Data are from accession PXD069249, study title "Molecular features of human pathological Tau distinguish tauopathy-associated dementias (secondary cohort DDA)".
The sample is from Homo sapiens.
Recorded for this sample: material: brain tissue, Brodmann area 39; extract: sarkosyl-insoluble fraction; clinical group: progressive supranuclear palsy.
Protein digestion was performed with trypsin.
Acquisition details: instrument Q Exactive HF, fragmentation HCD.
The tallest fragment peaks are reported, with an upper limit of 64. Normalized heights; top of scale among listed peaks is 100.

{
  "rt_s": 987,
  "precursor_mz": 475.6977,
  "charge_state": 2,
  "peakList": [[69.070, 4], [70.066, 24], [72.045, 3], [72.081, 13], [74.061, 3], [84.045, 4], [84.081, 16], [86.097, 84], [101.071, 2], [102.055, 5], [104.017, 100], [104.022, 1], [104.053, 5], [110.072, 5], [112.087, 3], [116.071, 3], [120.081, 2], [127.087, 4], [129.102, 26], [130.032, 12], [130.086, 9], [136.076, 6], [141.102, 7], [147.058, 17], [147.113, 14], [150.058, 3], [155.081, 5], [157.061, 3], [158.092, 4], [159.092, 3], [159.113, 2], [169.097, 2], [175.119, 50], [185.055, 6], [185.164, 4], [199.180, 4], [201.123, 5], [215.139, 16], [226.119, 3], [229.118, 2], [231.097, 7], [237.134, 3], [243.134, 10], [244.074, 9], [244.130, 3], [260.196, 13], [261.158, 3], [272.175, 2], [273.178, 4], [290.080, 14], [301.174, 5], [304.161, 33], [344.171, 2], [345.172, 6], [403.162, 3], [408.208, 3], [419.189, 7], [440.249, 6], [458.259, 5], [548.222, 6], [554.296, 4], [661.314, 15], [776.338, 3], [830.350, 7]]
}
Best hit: C(pam)DLEDER
Probability: 99%
Modified residues: propionamide on C1; Formula: C36H59N11O17S; Monoisotopic mass: 949.3811 Da; Precursor mass error: -0.3 ppm; Share of listed intensity explained: 37%; Bond coverage: 6 of 6; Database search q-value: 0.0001; Precursor neutral mass: 949.381 Da
Interpreted peaks: 175.119 y1, 304.161 y2, 419.189 y3, 661.314 y5, 776.338 y6, 290.080 b2, 403.162 b3, 158.092 y1-NH3, 147.058 a1, 84.045 imm. E-H2O, 86.097 imm. L/I, 102.055 imm. E, 112.087 imm. R-NH3